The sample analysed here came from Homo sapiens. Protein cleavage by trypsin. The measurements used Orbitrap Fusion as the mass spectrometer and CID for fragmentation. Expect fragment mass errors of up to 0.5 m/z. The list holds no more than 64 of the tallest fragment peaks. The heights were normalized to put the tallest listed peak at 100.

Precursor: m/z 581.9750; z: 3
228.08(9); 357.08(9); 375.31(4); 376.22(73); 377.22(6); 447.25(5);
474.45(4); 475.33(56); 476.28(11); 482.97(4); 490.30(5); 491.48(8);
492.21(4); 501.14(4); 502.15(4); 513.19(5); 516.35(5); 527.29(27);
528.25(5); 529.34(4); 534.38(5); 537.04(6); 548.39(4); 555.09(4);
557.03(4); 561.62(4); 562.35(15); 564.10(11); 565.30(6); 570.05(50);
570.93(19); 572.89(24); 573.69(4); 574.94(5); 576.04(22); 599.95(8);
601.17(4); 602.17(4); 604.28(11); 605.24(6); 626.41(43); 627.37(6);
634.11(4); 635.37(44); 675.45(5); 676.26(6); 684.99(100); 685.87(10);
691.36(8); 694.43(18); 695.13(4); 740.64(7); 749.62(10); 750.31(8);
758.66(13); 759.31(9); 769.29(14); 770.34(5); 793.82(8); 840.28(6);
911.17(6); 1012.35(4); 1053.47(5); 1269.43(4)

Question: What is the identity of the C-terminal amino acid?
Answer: K, that is, lysine.

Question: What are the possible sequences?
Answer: NLEPEWAAAASEVK(+229.16) - almost certain, 99%

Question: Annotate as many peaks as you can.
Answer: 376.22 (y1) | 475.33 (y2) | 604.28 (y3) | 691.36 (y4) | 694.43 (y11^2+) | 758.66 (y12^2+) | 228.08 (b2) | 357.08 (b3) | 769.29 (b6) | 840.28 (b7) | 1053.47 (b10) | 527.29 (b10^2+) | 1269.43 (b12) | 635.37 (b12^2+) | 684.99 (b13^2+) | 447.25 (b8-H2O^2+) | 626.41 (b12-H2O^2+) | 576.04 (precursor-H2O^3+) | 377.22 (y1 iso1) | 476.28 (y2 iso1) | 770.34 (b6 iso1)

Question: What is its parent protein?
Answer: Protein disulfide-isomerase A6 (PDIA6, Q15084), residues 195 to 208.

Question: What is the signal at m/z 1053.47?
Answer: You are looking at b10 at m/z 1053.47, which corresponds to the first 10 residues (NLEPEWAAAA), charge 1+.